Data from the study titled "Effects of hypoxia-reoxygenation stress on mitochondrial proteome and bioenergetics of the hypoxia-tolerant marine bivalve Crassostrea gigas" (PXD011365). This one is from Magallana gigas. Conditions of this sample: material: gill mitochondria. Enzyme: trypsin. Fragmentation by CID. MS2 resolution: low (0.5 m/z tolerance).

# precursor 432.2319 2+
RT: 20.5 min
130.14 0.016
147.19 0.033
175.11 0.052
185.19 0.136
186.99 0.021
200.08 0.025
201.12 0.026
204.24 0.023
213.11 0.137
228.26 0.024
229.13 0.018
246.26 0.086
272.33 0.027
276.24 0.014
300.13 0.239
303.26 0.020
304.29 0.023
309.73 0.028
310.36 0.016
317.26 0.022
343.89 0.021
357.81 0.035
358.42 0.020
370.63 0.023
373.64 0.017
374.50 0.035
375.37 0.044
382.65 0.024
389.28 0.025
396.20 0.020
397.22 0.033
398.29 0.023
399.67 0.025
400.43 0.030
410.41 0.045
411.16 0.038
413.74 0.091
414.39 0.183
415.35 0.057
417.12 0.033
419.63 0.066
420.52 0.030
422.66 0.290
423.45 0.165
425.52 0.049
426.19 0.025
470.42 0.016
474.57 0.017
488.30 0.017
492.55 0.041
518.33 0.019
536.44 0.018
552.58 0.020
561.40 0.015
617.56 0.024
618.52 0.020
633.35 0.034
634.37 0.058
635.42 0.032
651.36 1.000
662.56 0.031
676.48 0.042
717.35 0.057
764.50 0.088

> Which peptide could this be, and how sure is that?
VIDM(ox)LEK
Posterior probability: 99%

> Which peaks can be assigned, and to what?
y_1 147.19, a_2 185.19, b_2 213.11, y_2 276.24, a_3 300.13, y_3 389.28, y_4-H2O 518.33, y_5-H2O 633.35, y_5-NH3 634.37, y_5-NH3 M+1 635.42, y_5 651.36, b_6 717.35, y_6 764.50

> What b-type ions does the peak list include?
b2 and b6.

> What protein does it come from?
methylmalonyl-CoA mutase (A0A8W8MDF6), residues 730 to 736 (other genes whose proteins hold it: 3).